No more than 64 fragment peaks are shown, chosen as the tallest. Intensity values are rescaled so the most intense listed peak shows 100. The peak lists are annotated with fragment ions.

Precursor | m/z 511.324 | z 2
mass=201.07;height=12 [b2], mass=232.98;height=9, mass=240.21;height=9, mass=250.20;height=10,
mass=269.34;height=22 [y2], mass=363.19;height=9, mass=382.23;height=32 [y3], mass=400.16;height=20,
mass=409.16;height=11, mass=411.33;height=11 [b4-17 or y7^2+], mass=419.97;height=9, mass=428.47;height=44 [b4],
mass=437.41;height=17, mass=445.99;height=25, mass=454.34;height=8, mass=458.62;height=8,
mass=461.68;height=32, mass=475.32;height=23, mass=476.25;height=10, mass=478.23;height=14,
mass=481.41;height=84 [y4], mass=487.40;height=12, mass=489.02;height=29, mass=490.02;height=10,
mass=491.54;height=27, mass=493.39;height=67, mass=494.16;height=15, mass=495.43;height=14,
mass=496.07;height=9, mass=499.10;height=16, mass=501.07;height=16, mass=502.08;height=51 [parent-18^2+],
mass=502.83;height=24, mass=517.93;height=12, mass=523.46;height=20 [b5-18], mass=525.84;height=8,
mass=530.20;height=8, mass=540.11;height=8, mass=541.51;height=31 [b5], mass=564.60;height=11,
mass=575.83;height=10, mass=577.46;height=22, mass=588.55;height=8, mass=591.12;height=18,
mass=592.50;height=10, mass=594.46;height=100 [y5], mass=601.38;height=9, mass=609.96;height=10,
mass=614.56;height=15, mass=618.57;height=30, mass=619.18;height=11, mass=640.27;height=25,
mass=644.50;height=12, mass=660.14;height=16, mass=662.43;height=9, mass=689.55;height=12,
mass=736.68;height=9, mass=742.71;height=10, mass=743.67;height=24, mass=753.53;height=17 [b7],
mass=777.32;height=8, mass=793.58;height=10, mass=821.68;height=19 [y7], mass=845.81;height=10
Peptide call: ISNLIVLHL, probability 0.50 or ISNLLVLHL, probability 0.50

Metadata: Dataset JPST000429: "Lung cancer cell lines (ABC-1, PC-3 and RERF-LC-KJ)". Taxon: Homo sapiens. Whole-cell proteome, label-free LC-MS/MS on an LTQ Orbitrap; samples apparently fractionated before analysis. The sample: strain: PC-3; material: cells; health: lung adenocarcinoma. Enzymatic digestion was performed using trypsin. Fragmentation was carried out by CID, with LTQ Orbitrap as the instrument. Fragments were measured at unit resolution, so match them within 0.5 m/z.